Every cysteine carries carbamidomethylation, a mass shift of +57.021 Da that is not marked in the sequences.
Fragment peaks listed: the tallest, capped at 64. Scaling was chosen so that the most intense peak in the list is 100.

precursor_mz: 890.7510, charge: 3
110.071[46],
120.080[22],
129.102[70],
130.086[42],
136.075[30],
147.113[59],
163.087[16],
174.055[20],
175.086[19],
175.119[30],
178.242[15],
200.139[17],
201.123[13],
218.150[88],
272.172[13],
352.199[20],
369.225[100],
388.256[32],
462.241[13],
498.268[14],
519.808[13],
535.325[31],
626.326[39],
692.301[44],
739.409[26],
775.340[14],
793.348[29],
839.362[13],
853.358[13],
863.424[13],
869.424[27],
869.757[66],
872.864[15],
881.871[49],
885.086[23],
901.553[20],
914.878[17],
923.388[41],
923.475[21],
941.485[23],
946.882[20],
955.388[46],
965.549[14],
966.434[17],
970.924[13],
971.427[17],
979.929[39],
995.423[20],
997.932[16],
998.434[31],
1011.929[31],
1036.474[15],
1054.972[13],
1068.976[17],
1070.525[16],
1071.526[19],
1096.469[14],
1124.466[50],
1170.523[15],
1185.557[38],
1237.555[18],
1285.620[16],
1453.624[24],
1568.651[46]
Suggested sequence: QERYDTW[Oxidation]ELTDDHGM[Oxidation]LIFGIAK 90%
Error: -4.5 ppm
Intensity explained: 59%
Backbone bonds with an ion: 16 of 21
Precursor neutral mass: 2669.231 Da
Order not fixed by the main ion series: Q1-D5, T10-D11
Fragment matches:
110.071[46] "immonium H",
120.080[22] "immonium F",
129.102[70] "y1-H2O+",
130.086[42] "y1-NH3+",
136.075[30] "immonium Y",
147.113[59] "y1+",
163.087[16] "none",
174.055[20] "none",
175.086[19] "none",
175.119[30] "none",
178.242[15] "none",
200.139[17] "y2-H2O+",
201.123[13] "y2-NH3+",
218.150[88] "y2+",
272.172[13] "none",
352.199[20] "none",
369.225[100] "none",
388.256[32] "y4+",
462.241[13] "none",
498.268[14] "none",
519.808[13] "none",
535.325[31] "y5+",
626.326[39] "none",
692.301[44] "b5+",
739.409[26] "none",
775.340[14] "b6-H2O+",
793.348[29] "b6+",
839.362[13] "none",
853.358[13] "b13++",
863.424[13] "none",
869.424[27] "prec-CH4SO+++",
869.757[66] "prec-CH4SO+++ iso1",
872.864[15] "b14-H2O++",
881.871[49] "b14++",
885.086[23] "prec-NH3+++",
901.553[20] "y9-CH4SO+",
914.878[17] "none",
923.388[41] "none",
923.475[21] "none",
941.485[23] "none",
946.882[20] "b15-NH3++",
955.388[46] "b15++",
965.549[14] "y9+",
966.434[17] "none",
970.924[13] "none",
971.427[17] "none",
979.929[39] "none",
995.423[20] "b7+",
997.932[16] "none",
998.434[31] "none",
1011.929[31] "b16++",
1036.474[15] "none",
1054.972[13] "none",
1068.976[17] "none",
1070.525[16] "none",
1071.526[19] "none",
1096.469[14] "a8+",
1124.466[50] "b8+",
1170.523[15] "b19++",
1185.557[38] "none",
1237.555[18] "b9+",
1285.620[16] "none",
1453.624[24] "b11+",
1568.651[46] "b12+"

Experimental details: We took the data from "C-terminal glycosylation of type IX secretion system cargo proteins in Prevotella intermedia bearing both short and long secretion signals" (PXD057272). The analysed material came from Prevotella intermedia ATCC 25611 = DSM 20706. Experimental condition: strain: ATCC 25611; medium: brain-heart infusion and tryptic soy broth with hemin, vitamin K and cysteine; time: 24 h growth. The protein sample was treated with trypsin for digestion. Data were collected on Orbitrap Fusion Lumos.